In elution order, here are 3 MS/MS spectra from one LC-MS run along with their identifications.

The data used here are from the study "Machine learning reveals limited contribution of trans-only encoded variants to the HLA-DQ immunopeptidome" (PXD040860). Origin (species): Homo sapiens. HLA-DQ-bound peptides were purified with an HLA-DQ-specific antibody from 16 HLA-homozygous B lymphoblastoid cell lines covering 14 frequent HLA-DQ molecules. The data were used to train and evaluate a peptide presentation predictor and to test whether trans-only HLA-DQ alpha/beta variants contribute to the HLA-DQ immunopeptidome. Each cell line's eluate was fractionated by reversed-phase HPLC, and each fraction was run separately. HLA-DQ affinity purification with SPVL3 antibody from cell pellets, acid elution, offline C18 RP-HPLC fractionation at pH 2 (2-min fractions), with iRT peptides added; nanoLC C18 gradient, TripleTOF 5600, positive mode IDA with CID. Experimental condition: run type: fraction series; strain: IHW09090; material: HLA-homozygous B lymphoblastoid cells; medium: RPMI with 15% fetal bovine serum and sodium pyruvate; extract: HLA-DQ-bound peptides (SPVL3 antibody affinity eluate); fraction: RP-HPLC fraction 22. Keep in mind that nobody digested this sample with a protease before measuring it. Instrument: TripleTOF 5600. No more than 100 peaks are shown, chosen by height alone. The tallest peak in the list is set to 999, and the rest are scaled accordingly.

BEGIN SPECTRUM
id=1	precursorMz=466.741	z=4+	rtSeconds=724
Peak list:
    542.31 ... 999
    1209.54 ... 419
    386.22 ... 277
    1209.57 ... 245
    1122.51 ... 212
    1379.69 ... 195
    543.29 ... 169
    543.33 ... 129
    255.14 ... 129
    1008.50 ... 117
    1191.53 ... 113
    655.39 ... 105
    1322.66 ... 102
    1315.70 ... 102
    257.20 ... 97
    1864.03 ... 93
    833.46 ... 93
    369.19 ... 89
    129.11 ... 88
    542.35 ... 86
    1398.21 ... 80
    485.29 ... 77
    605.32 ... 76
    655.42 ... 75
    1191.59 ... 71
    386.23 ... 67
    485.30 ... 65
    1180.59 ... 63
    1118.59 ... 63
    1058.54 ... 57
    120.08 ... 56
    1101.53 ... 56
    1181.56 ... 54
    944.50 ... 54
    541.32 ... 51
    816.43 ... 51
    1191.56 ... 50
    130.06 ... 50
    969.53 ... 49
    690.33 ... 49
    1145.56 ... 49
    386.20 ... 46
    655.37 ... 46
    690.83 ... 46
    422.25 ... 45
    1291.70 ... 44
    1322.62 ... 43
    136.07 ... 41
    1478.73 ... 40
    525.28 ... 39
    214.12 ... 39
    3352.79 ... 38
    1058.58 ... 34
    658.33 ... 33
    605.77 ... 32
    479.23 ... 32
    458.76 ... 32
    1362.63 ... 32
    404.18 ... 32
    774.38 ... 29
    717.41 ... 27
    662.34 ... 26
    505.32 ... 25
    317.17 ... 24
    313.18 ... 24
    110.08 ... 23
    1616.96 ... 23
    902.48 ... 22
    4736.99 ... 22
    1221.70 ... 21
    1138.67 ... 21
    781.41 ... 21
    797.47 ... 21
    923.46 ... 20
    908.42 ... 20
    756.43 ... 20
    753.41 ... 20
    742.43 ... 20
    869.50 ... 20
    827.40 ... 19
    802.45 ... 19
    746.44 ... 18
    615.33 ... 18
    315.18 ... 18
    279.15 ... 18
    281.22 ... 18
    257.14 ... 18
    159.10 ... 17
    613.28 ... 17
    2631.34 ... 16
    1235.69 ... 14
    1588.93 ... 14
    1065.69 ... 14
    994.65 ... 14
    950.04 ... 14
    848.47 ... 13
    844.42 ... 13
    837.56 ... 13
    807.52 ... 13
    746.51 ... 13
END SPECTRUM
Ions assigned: y3 386.22; y4 485.29; y5 542.31; y6 655.39; y7 742.43; b7 1008.50; b8 1122.51; b9 1209.57; b10 1322.66; b11 1379.69; b11²⁺ 690.33; b12 1478.73; y2-NH3 255.14; y3-NH3 369.19; y5-NH3 525.28; b4-H2O 543.33; b5-NH3 658.33; b6-NH3 844.42; b8-CH4SO 1058.54; b9-H2O 1191.56; b11-NH3 1362.63; a1 129.11; Imm-F 120.08; Imm-W 159.10; b11²⁺ iso1 690.83
Candidate: RTFRNWM[Oxidation]NSLGVNPR, probability 90%
PTMs: oxidation on M7
Formula: C80H126N28O22S
Bond coverage: 6 of 14
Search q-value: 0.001

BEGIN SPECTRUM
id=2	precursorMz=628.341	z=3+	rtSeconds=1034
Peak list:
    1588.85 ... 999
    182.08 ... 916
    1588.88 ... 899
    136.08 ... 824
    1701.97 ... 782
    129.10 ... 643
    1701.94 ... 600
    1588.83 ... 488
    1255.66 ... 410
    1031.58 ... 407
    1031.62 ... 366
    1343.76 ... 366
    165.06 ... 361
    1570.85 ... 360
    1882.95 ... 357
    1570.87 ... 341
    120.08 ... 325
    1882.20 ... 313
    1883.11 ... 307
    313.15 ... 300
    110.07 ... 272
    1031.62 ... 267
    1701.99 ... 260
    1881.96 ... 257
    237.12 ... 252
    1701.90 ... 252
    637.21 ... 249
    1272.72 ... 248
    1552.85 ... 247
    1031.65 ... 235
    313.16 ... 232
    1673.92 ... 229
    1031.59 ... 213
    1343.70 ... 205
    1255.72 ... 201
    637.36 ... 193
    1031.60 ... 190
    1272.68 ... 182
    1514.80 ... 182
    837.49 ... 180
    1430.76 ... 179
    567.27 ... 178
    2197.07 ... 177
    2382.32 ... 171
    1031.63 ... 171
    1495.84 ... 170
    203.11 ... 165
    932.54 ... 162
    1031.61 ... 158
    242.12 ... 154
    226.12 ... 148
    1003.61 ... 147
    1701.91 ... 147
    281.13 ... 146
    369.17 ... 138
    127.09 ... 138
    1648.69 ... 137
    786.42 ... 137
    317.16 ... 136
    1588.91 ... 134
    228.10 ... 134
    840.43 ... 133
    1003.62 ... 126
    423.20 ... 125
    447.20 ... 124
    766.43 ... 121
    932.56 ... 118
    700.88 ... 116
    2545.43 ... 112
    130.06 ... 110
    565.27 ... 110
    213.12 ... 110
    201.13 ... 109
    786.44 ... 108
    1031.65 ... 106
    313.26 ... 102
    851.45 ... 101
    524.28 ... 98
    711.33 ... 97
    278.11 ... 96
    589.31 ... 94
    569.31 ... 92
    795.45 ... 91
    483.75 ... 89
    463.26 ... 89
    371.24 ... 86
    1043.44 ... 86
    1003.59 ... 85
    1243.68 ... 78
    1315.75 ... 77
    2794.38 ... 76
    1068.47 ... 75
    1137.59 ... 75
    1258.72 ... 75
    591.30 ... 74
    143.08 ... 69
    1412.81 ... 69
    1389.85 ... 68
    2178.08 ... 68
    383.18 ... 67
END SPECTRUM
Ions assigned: y1 182.08; b9 932.54; b10 1031.60; b13 1272.72; b14 1343.76; b15 1430.76; b16²⁺ 766.43; b17 1588.85; b18 1701.94; b13-NH3 1255.66; b16-NH3 1514.80; b17-H2O 1570.85; b17-NH3²⁺ 786.42; a10 1003.62; a14 1315.75; int PSG 242.12; Imm-F 120.08; Imm-Y 136.08
Candidate: TSKGLFRAAVPSGASTGIY, probability 90%
PTMs: none
Formula: C84H135N23O26
Bond coverage: 8 of 18
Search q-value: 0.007

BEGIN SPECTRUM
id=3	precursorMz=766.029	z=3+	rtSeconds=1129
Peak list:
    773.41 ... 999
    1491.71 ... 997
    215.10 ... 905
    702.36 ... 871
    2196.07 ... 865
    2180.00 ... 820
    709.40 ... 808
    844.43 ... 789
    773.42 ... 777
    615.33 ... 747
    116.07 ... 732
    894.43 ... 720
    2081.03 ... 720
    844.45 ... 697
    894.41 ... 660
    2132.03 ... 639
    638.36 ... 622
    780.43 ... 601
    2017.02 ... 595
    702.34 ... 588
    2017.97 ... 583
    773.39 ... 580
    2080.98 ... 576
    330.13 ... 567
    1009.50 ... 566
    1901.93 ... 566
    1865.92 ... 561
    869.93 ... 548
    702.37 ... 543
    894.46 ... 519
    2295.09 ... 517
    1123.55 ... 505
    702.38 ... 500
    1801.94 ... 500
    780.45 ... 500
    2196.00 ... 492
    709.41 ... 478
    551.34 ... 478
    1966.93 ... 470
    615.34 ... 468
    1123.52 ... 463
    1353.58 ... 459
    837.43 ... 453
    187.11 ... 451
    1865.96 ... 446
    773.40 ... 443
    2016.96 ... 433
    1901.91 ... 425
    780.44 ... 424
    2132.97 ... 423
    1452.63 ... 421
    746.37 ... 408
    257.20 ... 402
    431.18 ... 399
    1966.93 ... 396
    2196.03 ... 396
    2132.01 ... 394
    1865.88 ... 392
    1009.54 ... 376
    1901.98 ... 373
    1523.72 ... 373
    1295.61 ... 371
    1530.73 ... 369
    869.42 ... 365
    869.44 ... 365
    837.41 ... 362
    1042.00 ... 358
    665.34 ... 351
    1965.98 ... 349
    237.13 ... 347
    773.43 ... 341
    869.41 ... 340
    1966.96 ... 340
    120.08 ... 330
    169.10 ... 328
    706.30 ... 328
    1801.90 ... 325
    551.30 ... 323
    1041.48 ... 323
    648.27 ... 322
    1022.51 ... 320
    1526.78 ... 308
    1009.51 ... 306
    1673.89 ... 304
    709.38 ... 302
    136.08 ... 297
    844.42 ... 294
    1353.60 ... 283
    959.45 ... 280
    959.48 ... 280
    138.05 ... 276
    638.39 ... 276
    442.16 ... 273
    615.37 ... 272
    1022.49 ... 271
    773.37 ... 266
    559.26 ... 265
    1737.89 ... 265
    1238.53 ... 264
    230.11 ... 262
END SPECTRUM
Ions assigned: y1 116.07; y5 615.33; y6 702.36; y7 773.40; y8 844.43; y9 959.45; y13 1491.71; y15²⁺ 869.42; y16 1865.88; y17 1966.93; b2 215.10; b3 330.13; b4 431.18; b6 706.30; b12 1452.63; b18²⁺ 1041.48; y6-CH4SO 638.36; y7-CH4SO 709.40; y8-CH4SO 780.44; y10-CH4SO 1009.51; y15-CH4SO²⁺ 837.43; y16-CH4SO 1801.90; y18-CH4SO 2017.97; y19-NH3 2180.00; a2 187.11; Imm-F 120.08; y15²⁺ iso1 869.93
Candidate: VDDTQFVRFDNDAASPRM[Oxidation]VP, probability 99%
PTMs: oxidation on M18
Formula: C98H150N28O34S
Bond coverage: 13 of 19
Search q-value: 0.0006